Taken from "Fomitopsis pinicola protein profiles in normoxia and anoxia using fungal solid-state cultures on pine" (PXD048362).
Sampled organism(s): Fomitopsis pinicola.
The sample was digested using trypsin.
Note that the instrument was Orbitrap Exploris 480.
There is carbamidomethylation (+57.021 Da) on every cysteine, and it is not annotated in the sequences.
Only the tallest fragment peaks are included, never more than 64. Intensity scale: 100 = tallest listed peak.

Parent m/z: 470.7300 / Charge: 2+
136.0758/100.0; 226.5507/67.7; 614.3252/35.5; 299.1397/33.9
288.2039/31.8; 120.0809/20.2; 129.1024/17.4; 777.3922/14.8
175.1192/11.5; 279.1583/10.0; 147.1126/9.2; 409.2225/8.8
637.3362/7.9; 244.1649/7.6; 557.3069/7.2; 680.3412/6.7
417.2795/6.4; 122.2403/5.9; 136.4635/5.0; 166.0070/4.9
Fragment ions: 175.1192 is y1; 288.2039 is y2; 557.3069 is y5; 279.1583 is y5 2+; 614.3252 is y6; 777.3922 is y7; 299.1397 is a2; 136.0758 is Imm-Y
Peptide: YYGPGDIR [99%]
Modifications: none
Error: +0.4 ppm
Intensity explained: 59%
Bond coverage: 5 of 7
Protein match: Alcohol dehydrogenase GroES domain protein (DAEQUDRAFT_765619, A0A165QDL8)